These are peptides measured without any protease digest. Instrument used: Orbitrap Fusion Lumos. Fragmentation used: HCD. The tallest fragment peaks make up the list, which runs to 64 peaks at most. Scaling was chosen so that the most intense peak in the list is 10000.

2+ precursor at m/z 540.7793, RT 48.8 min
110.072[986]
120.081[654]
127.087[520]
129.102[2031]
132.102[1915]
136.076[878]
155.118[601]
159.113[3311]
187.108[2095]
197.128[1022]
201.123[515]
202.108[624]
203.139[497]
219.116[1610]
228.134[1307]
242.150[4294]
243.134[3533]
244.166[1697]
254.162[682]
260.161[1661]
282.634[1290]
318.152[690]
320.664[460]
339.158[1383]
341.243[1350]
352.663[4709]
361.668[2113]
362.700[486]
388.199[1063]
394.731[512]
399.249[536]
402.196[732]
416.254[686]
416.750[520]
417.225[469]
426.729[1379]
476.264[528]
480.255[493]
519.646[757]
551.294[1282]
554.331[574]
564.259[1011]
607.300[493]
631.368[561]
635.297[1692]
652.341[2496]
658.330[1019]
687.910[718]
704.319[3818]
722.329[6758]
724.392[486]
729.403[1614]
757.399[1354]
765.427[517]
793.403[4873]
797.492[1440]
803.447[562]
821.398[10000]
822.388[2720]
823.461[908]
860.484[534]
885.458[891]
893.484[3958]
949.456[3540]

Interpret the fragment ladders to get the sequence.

For the precursor at m/z 540.7793 in charge state 2+, the neutral mass is 1079.544 Da.

Here is the b series, read from the N-terminus and starting from a proton (1.007):
b2 254.162: +253.155 = a gap that could be P + R
b3 417.225: +163.063 = Y
b4 564.259: +147.034 = M(+15.99)
b5 635.297: +71.038 = A
b6 722.329: +87.032 = S
b7 821.398: +99.069 = V
b8 949.456: +128.058 = Q
MH+ less water exceeds the last b ion by 113.08, corresponding to L/I

These steps get as far as {253.155}YM(ox)ASVQL, leaving the gaps open. Leu and Ile weigh the same, so both are written L.

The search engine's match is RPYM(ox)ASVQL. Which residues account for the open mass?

253.155: RP, 253.154 by calculation
Whole peptide: calculated 1079.543 Da, measured 1079.544.

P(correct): 99%
Identified fragments:
b7 821.398
b6 722.329
a7 793.403
b6-H2O++ 352.663
y2-H2O 242.150
b6-H2O 704.319
b8 949.456
y2-NH3 243.134
b6++ 361.668
y1 132.102
b5 635.297
y2 260.161
b7-CH4SO 757.399
internal VQ 228.134
b4++ 282.634
b6-CH4SO 658.330
b4 564.259
b8-CH4SO 885.458
imm(Y) 136.076
b7-H2O++ 402.196
b5++ 318.152
b2 254.162
a5 607.300
b3 417.225
Probably co-isolated: SVAGLTAAAYR/2 at m/z 540.30, with b2 187.108, y4 480.255, y5 551.294, y6 652.341, y7 765.427, y9 893.484